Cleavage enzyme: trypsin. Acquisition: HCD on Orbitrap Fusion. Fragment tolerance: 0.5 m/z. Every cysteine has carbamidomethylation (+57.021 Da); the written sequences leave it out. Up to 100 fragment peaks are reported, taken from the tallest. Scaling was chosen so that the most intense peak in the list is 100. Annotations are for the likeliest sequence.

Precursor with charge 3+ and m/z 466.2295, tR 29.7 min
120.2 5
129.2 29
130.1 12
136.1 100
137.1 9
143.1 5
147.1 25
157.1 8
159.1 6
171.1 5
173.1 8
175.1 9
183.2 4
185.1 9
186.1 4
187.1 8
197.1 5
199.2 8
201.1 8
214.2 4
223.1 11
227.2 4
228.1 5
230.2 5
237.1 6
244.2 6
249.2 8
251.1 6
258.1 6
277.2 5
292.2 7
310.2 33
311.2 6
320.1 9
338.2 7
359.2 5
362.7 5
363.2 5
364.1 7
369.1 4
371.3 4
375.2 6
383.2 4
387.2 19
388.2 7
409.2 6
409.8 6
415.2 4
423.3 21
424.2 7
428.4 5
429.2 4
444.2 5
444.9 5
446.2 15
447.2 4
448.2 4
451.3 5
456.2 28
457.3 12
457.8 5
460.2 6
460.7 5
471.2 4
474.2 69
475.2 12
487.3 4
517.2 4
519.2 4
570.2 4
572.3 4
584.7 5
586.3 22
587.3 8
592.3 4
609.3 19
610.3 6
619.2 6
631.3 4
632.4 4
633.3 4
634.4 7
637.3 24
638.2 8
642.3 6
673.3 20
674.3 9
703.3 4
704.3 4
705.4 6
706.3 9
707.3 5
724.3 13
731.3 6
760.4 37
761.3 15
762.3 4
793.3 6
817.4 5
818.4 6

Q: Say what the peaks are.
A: 147.1: y1 | 310.2: y2 | 423.3: y3 | 586.3: y4 | 673.3: y5 | 760.4: y6 | 258.1: b2 | 387.2: b3 | 474.2: b4 | 637.3: b5 | 724.3: b6 | 456.2: b4-H2O | 230.2: a2 | 359.2: a3 | 446.2: a4 | 129.2: a1 or y1-H2O | 136.1: immonium Y | 388.2: b3 M+1 | 424.2: y3 M+1 | 475.2: b4 M+1 | 587.3: y4 M+1 | 638.2: b5 M+1 | 674.3: y5 M+1 | 761.3: y6 M+1

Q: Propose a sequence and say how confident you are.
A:
  RTESYSSYIYK - confident, 99%